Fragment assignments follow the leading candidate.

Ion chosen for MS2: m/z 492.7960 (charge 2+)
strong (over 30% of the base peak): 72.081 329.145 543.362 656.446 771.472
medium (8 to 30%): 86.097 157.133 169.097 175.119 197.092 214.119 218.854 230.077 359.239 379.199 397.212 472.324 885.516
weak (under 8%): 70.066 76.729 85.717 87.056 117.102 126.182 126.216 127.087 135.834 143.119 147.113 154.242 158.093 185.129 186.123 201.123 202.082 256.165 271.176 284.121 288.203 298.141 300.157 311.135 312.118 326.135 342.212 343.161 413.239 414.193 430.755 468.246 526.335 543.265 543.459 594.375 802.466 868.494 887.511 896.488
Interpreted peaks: 175.119 y1, 288.203 y2, 359.239 y3, 472.324 y4, 543.362 y5, 656.446 y6, 771.472 y7, 885.516 y8, 214.119 b2, 329.145 b3, 158.093 y1-NH3, 271.176 y2-NH3, 342.212 y3-NH3, 526.335 y5-NH3, 868.494 y8-NH3, 197.092 b2-NH3, 311.135 b3-H2O, 312.118 b3-NH3, 186.123 a2, 157.133 IA-CO internal, 185.129 IA internal, 202.082 ND-CO internal, 230.077 ND internal, 256.165 ALA internal, 300.157 DIA internal, 343.161 NDI internal, 413.239 DIAL internal, 72.081 imm V, 86.097 imm L/I, 87.056 imm N
Likeliest peptide: VNDIALAIR
How sure: near certain
Mods: none
Calculated monoisotopic mass: 983.5764 Da
Error: +1.1 ppm
Share of listed intensity explained: 84%
Backbone bonds with an ion: 8 of 8
Protein match: Cytochrome c oxidase subunit 5A, mitochondrial (COX5A, Q94514)
Protein positions: 87-95
Organism: Drosophila melanogaster
Observed mass: 983.577 Da

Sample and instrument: Derived from Drosophila melanogaster. Sample details: material: flight muscle. The digest was prepared with trypsin. Tandem mass spectra were obtained on Q Exactive HF by means of HCD fragmentation.